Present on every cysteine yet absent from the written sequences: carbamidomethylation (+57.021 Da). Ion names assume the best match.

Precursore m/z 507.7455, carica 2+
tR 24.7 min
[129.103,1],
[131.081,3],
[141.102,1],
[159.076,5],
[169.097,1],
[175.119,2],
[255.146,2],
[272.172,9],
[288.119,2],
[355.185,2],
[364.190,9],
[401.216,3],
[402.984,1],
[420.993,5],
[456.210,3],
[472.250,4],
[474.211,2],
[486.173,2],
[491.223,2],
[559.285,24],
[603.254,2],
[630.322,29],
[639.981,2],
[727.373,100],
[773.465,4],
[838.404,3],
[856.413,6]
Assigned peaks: y1 = 175.119, y2 = 272.172, y3 = 401.216, y4 = 472.250, y5 = 559.285, y6 = 630.322, y7 = 727.373, y7++ = 364.190, y8 = 856.413, b2 = 159.076, b3 = 288.119, b5 = 456.210, y2-NH3 = 255.146, y7-H2O++ = 355.185, y8-H2O = 838.404, a2 = 131.081, internal PA-CO = 141.102, internal PA = 169.097
Peptide call: SAQ[Deamidated]PASAEPR
Confidence: almost certain, 99%
PTMs: deamidation on Q3
Molecular formula: C41H67N13O17
Monoisotopic mass: 1013.4778 Da
Precursor error: -1.3 ppm
Share of listed intensity explained: 91%
Cleavages seen: 8 of 9
From protein: Talin-1 (TLN1, Q9Y490)
Protein positions: 625-634
Organism: Homo sapiens
Observed mass: 1013.476 Da
Residues whose order the peaks leave open: S1-A2

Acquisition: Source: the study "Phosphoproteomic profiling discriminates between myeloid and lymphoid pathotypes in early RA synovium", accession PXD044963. The sample was sourced from Homo sapiens. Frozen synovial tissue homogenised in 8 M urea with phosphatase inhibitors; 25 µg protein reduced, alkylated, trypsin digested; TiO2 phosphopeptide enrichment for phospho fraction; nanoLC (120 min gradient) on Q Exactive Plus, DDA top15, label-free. Recorded for this sample: material: synovial tissue biopsy; clinical group: rheumatoid arthritis, myeloid pathotype; treatment: none (treatment-naive); extract: total proteome. Protein digestion was performed with trypsin.